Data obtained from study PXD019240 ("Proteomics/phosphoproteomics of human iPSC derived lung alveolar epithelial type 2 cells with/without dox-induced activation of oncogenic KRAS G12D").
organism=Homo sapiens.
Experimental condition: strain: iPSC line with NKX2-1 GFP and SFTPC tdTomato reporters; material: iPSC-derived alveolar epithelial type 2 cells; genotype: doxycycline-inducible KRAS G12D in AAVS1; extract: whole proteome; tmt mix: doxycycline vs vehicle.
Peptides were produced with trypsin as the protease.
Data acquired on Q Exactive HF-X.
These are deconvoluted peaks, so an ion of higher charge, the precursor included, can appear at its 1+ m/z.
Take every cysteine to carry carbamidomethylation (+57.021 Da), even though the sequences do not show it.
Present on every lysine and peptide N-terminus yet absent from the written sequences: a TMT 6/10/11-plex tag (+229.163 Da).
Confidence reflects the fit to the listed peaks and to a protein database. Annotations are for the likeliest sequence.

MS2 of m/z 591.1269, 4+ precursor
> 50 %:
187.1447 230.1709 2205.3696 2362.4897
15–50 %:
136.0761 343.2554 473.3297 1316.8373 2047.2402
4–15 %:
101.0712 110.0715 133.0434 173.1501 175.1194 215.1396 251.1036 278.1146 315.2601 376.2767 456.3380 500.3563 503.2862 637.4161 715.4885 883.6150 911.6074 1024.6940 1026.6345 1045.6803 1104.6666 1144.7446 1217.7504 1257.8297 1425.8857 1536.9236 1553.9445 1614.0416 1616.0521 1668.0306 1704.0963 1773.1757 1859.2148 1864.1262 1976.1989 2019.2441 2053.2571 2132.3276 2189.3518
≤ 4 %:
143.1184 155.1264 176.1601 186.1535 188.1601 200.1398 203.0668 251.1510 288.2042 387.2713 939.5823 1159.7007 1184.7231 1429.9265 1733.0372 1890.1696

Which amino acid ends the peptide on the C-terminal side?
Lysine (K).

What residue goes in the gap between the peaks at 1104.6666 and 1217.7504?
Taking the difference yields 113.0838, in agreement with leucine or isoleucine (L/I), residue mass 113.0841.

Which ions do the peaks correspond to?
376.28 (y1+); 473.33 (y2+); 1045.68 (y5+); 1144.74 (y6+); 1257.83 (y7+); 1859.21 (y10+); 2019.24 (y11+); 343.26 (b1+); 503.29 (b2+); 1104.67 (b5+); 1217.75 (b6+); 315.26 (a1+); 101.07 (imm(Q)); 133.04 (imm(C(cam))); 230.17 (tag ion)

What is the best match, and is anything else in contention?
LCPFKLVSQKPK, probability 99%